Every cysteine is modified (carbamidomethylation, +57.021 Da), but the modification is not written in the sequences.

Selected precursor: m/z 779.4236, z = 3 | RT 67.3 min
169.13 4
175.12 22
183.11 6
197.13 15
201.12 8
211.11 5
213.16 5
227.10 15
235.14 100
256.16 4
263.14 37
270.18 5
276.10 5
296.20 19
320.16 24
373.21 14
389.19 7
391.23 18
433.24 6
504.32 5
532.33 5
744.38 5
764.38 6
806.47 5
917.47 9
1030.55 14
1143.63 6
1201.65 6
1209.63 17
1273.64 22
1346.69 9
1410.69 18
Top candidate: YVGVLPVVVHGGGPQISNM[Oxidation]LQR (very likely)
Modified residues: oxidation on M19
Molecular formula: C104H170N30O29S
Monoisotopic mass: 2335.2471 Da
Precursor mass error: +0.8 ppm
Share of listed intensity explained: 75%
Backbone bonds with an ion: 6 of 21
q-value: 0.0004
Order not shown by the fragments: Y1-V2, V4-V9, G11-I16, S17-Q21
Marked peaks: {"235.14": "a_2", "263.14": "b_2", "320.16": "b_3", "175.12": "y_1", "1273.64": "y_12", "296.20": "internal PVV", "1410.69": "y_13", "1209.63": "y_12-CH4SO", "197.13": "internal PV", "1346.69": "y_13-CH4SO", "201.12": "internal IS", "389.19": "internal M[Oxidation]LQ", "183.11": "internal IS-H2O", "764.38": "y_6", "270.18": "internal GVL", "213.16": "internal VL", "532.33": "b_10++", "256.16": "internal VGV", "169.13": "internal PV-CO"}

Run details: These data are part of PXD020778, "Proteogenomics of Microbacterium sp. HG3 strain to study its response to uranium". organism=Microbacterium sp. Sample details: strain: HG3. Proteolytic enzyme: trypsin. Instrument of acquisition: Q Exactive HF.